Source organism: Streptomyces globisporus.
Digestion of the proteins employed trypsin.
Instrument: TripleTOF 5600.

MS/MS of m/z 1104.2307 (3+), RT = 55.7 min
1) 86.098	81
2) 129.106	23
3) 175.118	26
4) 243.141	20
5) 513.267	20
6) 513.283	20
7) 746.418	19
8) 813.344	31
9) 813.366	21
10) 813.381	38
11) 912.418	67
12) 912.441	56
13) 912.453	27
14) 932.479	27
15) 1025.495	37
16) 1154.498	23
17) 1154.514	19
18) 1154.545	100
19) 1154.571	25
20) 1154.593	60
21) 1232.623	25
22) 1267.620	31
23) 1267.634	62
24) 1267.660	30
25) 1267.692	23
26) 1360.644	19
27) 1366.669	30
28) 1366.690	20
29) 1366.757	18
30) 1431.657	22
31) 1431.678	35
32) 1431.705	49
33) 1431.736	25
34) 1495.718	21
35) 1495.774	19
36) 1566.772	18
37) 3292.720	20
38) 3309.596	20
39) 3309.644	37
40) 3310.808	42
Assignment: RGDNAPMAVIELVEALTVAQQATGEAEAATKR (high)
Molecular formula: C139H236N42O49S; Monoisotopic mass: 3309.6987 Da; Explained intensity: 36%; Cleavages seen: 13 of 31; Protein match: Large ribosomal subunit protein bL17 (rplQ, A0A2U8NMD8); Protein's organism: Streptomyces globisporus
Annotation: imm(L/I) = 86.098, y1 = 175.118, b10++ = 513.267, y7 = 746.418, b8 = 813.366, b9 = 912.441, y9 = 932.479, b11 = 1154.571, y12 = 1232.623, b12 = 1267.634, b13 = 1366.690, y14 = 1431.705, b14 = 1495.774, b15 = 1566.772